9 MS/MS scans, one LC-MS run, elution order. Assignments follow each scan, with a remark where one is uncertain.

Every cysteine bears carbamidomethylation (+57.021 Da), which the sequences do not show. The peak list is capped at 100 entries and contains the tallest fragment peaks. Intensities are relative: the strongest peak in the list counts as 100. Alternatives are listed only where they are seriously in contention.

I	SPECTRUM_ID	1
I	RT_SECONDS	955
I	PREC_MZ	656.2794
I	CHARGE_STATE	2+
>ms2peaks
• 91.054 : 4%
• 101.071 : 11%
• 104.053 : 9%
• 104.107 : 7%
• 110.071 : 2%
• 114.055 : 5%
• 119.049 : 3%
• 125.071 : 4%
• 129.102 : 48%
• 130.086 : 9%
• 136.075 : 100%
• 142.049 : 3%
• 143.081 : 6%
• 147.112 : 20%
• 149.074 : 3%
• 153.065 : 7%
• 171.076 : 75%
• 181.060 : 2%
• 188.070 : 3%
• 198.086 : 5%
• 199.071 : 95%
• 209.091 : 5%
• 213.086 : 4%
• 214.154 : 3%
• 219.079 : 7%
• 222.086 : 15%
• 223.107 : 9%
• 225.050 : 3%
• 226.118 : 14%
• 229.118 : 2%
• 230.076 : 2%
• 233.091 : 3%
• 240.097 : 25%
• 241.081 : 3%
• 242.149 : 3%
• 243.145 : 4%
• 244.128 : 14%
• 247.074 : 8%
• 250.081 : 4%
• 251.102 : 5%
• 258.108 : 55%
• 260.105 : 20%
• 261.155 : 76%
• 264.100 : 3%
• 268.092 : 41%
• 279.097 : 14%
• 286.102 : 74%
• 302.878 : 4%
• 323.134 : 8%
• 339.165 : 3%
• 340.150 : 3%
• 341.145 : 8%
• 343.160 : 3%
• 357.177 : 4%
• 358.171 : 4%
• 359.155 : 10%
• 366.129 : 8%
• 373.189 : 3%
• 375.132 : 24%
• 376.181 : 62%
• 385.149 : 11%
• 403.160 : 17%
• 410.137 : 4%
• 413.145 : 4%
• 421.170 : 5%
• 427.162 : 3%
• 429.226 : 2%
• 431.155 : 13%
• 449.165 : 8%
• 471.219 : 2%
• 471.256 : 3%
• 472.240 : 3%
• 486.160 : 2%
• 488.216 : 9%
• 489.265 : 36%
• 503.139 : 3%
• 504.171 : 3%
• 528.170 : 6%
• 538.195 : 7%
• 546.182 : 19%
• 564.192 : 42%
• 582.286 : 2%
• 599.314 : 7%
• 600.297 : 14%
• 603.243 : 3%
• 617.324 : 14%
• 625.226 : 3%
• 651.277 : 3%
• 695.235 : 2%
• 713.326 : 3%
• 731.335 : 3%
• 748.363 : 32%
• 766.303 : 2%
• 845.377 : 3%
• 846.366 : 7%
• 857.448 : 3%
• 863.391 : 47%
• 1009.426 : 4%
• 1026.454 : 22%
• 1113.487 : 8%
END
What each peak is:
136.075: Imm-Y
199.071: b2
261.155: y2
171.076: a2
286.102: b3
376.181: y3
258.108: a3
129.102: y1-H2O
863.391: y7
564.192: b5
268.092: b3-H2O
489.265: y4
748.363: y6
375.132: int(DMQ)
1026.454: y8
260.105: int(MQ)
147.112: y1
546.182: b5-H2O
600.297: y5-NH3
244.128: y2-NH3
617.324: y5
279.097: int(YD)
431.155: b4-H2O
101.071: Imm-Q
359.155: y3-NH3
130.086: y1-NH3
488.216: int(DMQI)
223.107: int(SY-CO)
104.053: Imm-M
247.074: int(DM)
366.129: int(SYD)
1113.487: y9
449.165: b4
599.314: y5-H2O
219.079: int(DM-CO)
846.366: y7-NH3
538.195: int(YDMQ)
421.170: a4
251.102: int(SY)
114.055: a1
243.145: y2-H2O
358.171: y3-H2O
410.137: int(YDM)
357.177: int(QID)
1009.426: y8-NH3
214.154: int(QI-CO)
373.189: int(MQI)
142.049: b1
845.377: y7-H2O
472.240: y4-NH3
242.149: int(QI)
343.160: int(IDN)
233.091: int(SY-H2O)
731.335: y6-NH3
471.256: y4-H2O
230.076: int(DN)
229.118: int(ID)
695.235: b6
181.060: b2-H2O
471.219: int(QIDN)
Peptide: [+26.0157]-DGSYDMQIDNK
Reliability: 90%
Cleavages seen: 10 of 10
Observed mass: 1310.544 Da

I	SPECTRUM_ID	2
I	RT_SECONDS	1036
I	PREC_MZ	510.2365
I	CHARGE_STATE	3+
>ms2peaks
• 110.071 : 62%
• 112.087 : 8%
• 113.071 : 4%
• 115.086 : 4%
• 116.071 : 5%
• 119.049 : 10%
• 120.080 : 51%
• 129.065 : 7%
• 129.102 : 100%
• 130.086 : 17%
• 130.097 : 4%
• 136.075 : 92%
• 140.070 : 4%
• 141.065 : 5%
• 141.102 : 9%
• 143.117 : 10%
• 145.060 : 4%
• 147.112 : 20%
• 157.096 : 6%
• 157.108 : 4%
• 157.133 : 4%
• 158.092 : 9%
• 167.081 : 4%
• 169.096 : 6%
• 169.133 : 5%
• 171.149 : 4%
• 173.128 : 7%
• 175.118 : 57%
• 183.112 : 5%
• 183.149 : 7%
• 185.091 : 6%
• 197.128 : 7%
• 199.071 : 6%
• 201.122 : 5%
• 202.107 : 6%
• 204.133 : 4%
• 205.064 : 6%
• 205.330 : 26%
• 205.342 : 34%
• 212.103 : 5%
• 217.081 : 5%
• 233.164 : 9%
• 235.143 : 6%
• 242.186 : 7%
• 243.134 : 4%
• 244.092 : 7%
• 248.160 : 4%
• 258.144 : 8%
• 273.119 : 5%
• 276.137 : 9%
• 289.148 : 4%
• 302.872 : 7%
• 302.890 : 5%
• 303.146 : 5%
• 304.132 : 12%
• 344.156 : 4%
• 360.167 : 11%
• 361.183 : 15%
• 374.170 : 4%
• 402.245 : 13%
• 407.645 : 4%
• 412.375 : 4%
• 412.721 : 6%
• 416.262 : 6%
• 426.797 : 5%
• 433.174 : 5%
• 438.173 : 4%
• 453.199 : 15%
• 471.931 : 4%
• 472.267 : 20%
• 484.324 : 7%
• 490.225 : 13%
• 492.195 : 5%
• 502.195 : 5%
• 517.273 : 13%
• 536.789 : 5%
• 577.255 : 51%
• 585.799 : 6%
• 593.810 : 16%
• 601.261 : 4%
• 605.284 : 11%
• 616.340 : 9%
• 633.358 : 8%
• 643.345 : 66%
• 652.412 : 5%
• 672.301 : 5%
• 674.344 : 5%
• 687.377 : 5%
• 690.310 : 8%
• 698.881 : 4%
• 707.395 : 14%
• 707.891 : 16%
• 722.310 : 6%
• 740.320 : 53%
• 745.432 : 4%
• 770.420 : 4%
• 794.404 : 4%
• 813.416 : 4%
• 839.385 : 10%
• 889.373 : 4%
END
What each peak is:
136.075: Imm-Y
175.118: y1
740.320: y6
577.255: y5
361.183: y3
490.225: y4
304.132: b3
839.385: y7
276.137: a3
158.092: y1-NH3
258.144: int(SVA)
112.087: Imm-R-NH3
690.310: b7
722.310: y6-H2O
205.064: b2
672.301: b7-H2O
433.174: b4
502.195: b5-H2O
141.065: b2-CH4SO
273.119: y2-NH3
344.156: y3-NH3
601.261: b6-H2O
157.108: y1-H2O
Peptide: M[+15.9949]GVQ[+0.9840]SVAVYSEADR
Reliability: 99%
Cleavages seen: 9 of 13
Observed mass: 1527.688 Da

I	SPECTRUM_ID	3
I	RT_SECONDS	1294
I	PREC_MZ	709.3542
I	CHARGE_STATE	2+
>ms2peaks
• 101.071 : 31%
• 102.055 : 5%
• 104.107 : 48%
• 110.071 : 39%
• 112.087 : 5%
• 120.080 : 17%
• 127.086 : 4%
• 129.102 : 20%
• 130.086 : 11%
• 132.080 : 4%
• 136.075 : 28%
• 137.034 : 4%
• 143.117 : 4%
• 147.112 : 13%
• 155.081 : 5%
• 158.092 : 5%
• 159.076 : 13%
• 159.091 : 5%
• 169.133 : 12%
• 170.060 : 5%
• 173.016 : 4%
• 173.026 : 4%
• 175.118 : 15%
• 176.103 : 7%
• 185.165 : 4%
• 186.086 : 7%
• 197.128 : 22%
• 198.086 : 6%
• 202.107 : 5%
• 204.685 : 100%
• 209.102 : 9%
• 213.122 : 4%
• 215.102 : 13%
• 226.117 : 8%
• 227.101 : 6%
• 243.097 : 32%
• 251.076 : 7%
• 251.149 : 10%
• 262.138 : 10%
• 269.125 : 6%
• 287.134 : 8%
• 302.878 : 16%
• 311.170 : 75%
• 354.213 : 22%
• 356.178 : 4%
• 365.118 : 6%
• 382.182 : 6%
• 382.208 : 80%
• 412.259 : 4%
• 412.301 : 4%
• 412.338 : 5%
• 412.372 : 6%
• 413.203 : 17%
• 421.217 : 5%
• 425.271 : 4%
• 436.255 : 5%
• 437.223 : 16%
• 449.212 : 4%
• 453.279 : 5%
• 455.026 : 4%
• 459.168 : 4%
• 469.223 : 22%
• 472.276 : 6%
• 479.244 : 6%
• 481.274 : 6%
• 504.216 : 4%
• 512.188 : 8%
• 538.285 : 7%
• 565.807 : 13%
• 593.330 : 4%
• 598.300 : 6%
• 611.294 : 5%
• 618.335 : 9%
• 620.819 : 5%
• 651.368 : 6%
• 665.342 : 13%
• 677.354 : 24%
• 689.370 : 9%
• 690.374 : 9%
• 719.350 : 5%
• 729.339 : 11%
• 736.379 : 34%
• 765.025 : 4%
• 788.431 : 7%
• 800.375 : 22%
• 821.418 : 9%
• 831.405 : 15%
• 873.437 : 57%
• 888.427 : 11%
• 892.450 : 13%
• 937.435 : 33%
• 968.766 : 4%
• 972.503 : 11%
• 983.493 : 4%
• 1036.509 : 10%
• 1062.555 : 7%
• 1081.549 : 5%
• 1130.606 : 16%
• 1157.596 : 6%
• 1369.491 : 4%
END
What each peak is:
382.208: b4
311.170: b3
873.437: y7-CH4SO
110.071: Imm-H
736.379: y6-CH4SO
937.435: y7
136.075: Imm-Y
677.354: parent-CH4SO^2
469.223: y7^2
800.375: y6
197.128: b2
354.213: a4
437.223: y7-CH4SO^2
175.118: y1
665.342: y5-CH4SO
169.133: a2
972.503: y8-CH4SO
729.339: y5
1036.509: y8
689.370: b7
618.335: b6
598.300: y4
481.274: b5
421.217: y3-CH4SO
611.294: y10^2
453.279: a5
112.087: Imm-R-NH3
158.092: y1-NH3
Peptide: [+26.0157]-LGNAVHAMIM[+15.9949]YR
Reliability: 85%
Cleavages seen: 8 of 11
Observed mass: 1416.694 Da

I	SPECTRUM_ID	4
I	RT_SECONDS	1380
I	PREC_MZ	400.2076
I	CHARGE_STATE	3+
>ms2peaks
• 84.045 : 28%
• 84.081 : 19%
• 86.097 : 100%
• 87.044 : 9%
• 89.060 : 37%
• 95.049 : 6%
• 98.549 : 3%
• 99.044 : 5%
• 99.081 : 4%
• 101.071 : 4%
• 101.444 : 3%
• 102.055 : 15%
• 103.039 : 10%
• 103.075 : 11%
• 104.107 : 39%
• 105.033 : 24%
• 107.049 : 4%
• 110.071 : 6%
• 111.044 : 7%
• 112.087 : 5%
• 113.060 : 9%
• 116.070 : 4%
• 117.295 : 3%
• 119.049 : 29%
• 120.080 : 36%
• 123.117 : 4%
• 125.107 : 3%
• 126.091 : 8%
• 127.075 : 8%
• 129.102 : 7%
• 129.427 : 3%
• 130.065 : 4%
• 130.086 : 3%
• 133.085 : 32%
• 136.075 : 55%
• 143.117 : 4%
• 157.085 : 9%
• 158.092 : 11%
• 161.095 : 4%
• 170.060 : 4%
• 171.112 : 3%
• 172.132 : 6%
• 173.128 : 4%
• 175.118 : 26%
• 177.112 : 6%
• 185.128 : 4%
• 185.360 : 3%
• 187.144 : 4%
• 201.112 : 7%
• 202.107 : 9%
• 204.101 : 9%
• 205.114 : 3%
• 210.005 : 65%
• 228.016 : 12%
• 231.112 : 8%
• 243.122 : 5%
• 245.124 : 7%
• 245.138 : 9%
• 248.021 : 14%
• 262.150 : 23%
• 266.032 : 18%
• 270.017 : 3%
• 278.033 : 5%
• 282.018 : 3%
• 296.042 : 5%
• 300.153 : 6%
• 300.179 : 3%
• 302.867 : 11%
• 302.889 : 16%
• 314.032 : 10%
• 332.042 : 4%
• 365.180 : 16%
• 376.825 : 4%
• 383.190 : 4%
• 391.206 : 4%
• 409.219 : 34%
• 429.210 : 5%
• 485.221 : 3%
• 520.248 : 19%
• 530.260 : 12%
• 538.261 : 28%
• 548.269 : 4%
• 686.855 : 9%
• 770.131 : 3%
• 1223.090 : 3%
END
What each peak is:
86.097: Imm-L/I
120.080: Imm-F
409.219: y3
84.045: Imm-E-H2O
538.261: y4
175.118: y1
262.150: y2
84.081: Imm-K-NH3
520.248: y4-H2O
102.055: Imm-E
530.260: b4-H2O
158.092: y1-NH3
245.124: y2-NH3
300.153: b2
112.087: Imm-R-NH3
429.210: b3-H2O
391.206: y3-H2O
548.269: b4
143.117: a1
205.114: y3^2
171.112: b1
Peptide: [+42.0106]-KEFTLEFSR
Reliability: 65%
Other possibilities: K[+42.0106]EFTLEFSR (10%)
Observed mass: 1197.601 Da

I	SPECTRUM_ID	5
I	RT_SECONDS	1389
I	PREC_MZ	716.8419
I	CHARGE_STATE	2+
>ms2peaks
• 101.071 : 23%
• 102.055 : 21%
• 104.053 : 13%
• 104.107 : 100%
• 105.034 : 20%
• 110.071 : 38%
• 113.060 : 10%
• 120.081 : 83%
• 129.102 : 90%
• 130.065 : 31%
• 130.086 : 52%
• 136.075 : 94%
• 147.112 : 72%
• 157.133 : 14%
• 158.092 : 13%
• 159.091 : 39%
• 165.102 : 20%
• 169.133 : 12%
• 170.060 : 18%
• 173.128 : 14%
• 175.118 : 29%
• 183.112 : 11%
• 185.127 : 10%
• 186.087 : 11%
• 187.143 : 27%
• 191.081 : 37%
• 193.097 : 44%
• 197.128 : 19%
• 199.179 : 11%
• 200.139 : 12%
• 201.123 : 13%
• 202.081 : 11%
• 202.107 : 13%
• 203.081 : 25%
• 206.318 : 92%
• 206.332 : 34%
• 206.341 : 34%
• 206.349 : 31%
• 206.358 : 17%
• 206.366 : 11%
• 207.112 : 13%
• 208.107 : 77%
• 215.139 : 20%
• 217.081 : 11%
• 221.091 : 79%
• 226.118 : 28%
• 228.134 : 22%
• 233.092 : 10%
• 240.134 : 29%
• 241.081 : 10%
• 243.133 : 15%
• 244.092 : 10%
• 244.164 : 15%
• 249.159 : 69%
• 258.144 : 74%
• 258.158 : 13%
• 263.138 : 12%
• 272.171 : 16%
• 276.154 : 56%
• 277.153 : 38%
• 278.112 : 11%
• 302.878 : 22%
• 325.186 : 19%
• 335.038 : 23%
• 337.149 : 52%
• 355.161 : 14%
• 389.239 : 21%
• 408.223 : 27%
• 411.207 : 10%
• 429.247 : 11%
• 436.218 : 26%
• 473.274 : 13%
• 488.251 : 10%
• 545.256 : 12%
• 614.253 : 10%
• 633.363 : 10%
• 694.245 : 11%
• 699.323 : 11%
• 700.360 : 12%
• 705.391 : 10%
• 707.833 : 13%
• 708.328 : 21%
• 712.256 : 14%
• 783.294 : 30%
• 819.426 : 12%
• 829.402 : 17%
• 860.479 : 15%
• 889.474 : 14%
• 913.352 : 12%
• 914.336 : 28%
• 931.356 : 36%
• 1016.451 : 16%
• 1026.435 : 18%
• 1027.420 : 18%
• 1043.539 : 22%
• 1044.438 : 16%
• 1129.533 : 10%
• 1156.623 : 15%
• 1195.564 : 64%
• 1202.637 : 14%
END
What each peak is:
129.102: y1-H2O
120.081: Imm-F
258.144: y2-H2O
147.112: y1
276.154: y2
130.086: y1-NH3
931.356: b8
783.294: b7-NH3
914.336: b8-NH3
389.239: y3
708.328: parent-NH3^2
102.055: Imm-E
1026.435: b9-H2O
1027.420: b9-NH3
1044.438: b9
1016.451: a9
712.256: b6-NH3
104.053: Imm-M
707.833: parent-H2O^2
819.426: y7
913.352: b8-H2O
614.253: b5
633.363: y5
Peptide: KSFNDDAMLIEK and a sodium ion in place of a proton (+21.982 Da), position not fixed by the fragments
Reliability: 90%
Observed mass: 1431.669 Da

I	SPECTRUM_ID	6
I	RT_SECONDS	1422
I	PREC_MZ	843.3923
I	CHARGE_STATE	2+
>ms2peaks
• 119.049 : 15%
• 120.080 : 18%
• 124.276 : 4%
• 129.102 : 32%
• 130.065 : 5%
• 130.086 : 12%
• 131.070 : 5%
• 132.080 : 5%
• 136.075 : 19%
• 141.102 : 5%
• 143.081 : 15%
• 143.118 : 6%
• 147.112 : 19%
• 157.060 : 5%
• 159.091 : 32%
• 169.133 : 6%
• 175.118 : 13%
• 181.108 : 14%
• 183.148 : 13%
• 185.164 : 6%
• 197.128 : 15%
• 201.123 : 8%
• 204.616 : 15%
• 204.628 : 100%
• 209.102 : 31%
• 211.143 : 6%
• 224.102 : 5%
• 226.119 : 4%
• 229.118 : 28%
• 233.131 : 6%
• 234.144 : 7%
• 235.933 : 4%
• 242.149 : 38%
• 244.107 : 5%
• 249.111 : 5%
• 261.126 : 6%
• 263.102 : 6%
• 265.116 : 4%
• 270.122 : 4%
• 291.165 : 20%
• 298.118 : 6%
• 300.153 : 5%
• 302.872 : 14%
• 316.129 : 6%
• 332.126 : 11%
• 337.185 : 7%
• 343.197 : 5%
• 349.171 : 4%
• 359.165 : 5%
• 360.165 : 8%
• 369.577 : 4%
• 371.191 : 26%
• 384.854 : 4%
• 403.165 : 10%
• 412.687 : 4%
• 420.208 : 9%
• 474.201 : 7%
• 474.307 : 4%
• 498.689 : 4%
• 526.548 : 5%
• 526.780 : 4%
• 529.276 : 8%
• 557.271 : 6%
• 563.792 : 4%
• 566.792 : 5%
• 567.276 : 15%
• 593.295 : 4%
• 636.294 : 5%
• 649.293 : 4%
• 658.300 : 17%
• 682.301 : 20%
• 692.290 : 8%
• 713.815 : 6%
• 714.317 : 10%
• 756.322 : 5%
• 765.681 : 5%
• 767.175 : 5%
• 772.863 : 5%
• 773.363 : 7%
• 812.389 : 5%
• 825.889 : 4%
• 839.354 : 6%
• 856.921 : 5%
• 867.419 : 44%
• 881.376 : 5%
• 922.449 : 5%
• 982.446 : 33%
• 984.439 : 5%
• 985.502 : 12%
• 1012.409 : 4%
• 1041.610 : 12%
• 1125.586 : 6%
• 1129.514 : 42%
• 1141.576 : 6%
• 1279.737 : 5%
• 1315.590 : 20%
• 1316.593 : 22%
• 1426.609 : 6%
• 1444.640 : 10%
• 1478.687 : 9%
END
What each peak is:
867.419: y8
1129.514: y10
242.149: b3
982.446: y9
129.102: y1-H2O
159.091: Imm-W
371.191: b4
1316.593: y11 13C
682.301: y6
291.165: y3
1315.590: y11
147.112: y1
120.080: Imm-F
658.300: y11^2
143.081: b2
567.276: y5
130.086: y1-NH3
714.317: y12-H2O^2 13C
1444.640: y12
420.208: y4
529.276: a5
234.144: y2
713.815: y12-H2O^2
557.271: b5
300.153: int(AVE)
343.197: a4
649.293: y11-H2O^2
Peptide: AAVEWFDGKDFQ[+0.9840]GSK
Reliability: 99%
Cleavages seen: 12 of 14
Observed mass: 1684.770 Da

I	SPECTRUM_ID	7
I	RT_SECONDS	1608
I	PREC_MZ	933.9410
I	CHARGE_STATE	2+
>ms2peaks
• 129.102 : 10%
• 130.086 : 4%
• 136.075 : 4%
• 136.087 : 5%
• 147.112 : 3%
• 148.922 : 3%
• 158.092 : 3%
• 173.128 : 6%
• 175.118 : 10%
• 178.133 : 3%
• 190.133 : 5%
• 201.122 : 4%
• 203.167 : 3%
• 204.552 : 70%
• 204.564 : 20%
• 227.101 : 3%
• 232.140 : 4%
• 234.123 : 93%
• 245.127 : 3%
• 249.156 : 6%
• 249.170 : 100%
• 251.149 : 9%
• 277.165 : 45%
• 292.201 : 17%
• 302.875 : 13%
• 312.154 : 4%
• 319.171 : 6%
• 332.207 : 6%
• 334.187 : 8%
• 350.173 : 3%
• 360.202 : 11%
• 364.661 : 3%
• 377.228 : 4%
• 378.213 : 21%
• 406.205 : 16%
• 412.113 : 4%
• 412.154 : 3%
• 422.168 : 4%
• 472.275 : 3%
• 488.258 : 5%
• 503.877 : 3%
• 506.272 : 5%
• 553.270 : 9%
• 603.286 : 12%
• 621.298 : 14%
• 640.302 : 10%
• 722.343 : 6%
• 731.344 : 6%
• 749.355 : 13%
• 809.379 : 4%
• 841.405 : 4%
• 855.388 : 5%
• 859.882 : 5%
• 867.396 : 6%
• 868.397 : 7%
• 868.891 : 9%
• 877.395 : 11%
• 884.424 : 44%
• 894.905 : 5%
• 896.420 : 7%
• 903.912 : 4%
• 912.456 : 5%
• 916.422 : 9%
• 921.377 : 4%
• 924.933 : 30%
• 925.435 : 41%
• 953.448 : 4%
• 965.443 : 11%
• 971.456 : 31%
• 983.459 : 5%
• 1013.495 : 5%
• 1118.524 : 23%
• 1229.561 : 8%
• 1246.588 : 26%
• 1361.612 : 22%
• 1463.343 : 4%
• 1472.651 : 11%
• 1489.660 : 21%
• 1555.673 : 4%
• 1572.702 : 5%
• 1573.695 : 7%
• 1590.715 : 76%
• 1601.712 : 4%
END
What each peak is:
249.170: a2
1590.715: y14
277.165: b2
884.424: y8
925.435: parent-NH3^2
971.456: y9
924.933: parent-H2O^2
1246.588: y11
1118.524: y10
1361.612: y12
1489.660: y13
378.213: b3
406.205: y4
621.298: b5
749.355: b6
603.286: b5-H2O
360.202: b3-H2O
965.443: b8-H2O
1472.651: y13-NH3
640.302: y6
175.118: y1
553.270: y5
1229.561: y11-NH3
896.420: b7
1573.695: y14-NH3
319.171: y3
731.344: b12^2
867.396: y8-NH3
722.343: b12-H2O^2
506.272: b4
983.459: b8
1572.702: y14-H2O
488.258: b4-H2O
855.388: y15-H2O^2
953.448: y9-H2O
809.379: b14-H2O^2
232.140: y2
245.127: int(PF)
158.092: y1-NH3
Peptide: [+26.0157]-LHTQDQFSPFSFSSGR
Reliability: 70%
Observed mass: 1865.867 Da

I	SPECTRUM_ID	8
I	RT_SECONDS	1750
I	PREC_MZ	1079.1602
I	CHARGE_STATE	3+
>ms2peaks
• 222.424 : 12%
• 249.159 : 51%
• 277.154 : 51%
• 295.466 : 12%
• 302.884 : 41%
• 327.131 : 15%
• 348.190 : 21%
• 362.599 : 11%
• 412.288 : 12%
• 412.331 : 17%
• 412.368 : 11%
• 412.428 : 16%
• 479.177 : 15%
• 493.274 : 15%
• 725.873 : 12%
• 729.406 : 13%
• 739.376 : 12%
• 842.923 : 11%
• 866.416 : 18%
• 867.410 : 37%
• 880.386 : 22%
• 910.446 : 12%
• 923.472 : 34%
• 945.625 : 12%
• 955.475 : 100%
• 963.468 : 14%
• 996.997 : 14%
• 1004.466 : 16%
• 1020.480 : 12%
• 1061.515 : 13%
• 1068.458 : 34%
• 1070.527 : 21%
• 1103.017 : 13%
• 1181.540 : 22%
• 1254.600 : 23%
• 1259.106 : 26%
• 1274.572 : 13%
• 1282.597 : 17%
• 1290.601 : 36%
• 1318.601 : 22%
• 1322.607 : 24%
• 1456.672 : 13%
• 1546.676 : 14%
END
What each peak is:
955.475: y19^2
277.154: b2
249.159: a2
1290.601: y25-CH4SO^2
923.472: y19-CH4SO^2
1068.458: y10
1322.607: y25^2
1254.600: y12-CH4SO
1318.601: y12
880.386: y8
1181.540: y11
348.190: b3
1004.466: y10-CH4SO
479.177: int(YAED)
327.131: int(PDN)
493.274: int(PGAGPL)
1020.480: y20-NH3^2
842.923: y16^2
Peptide: IYAEDPDNNFM[+15.9949]PGAGPLVHLSTPSADM[+15.9949]STR
Reliability: 30%
Observed mass: 3234.459 Da

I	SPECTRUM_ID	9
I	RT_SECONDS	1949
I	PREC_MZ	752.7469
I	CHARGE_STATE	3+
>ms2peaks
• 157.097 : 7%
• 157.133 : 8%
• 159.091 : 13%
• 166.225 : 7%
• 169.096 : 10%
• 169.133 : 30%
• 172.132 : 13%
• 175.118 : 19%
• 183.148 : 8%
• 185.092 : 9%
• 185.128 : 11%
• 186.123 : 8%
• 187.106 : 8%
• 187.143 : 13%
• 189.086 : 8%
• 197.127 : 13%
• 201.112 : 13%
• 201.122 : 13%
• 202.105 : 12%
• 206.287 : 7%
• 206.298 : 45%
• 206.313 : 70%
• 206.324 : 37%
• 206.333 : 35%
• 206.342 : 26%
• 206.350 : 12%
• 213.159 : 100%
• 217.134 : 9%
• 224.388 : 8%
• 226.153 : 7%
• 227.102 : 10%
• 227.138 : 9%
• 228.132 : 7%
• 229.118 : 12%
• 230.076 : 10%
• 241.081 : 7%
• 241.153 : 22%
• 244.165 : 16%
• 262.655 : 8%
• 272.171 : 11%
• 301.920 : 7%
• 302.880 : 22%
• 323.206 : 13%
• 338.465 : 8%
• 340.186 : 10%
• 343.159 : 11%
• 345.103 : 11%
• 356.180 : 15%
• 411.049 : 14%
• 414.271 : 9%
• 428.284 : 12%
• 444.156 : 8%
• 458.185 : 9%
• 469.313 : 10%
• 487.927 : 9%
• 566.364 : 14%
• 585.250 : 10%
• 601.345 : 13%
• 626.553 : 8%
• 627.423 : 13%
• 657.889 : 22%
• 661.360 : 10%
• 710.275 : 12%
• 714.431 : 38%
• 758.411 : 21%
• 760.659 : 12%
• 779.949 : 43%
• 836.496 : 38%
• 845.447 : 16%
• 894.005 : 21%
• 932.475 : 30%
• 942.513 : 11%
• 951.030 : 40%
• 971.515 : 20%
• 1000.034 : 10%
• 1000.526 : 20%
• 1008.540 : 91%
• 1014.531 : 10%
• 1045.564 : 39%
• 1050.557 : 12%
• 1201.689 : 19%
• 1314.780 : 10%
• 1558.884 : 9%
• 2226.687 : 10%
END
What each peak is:
213.159: a2
1008.540: y18^2
779.949: y14^2
951.030: y17^2
714.431: y13^2
836.496: y15^2
657.889: y12^2
241.153: b2
894.005: y16^2
1201.689: y11
175.118: y1
356.180: b3
601.345: y11^2
345.103: int(DND)
343.159: int(LDN)
1314.780: y12
1000.034: y18-NH3^2
585.250: b5
1558.884: y14
458.185: int(LDND)
Peptide: [+26.0157]-TLDNDIMLIKLSSP[+15.9949]VTLNAR
Reliability: 40%
Observed mass: 2255.219 Da

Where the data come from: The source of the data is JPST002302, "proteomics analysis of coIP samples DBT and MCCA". Taxon: Mus musculus. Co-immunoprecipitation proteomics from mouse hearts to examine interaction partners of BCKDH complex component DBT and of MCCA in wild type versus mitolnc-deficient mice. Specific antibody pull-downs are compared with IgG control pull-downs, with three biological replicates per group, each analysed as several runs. Proteolysis was carried out with trypsin. Fragmentation by HCD; spectra measured on Q Exactive.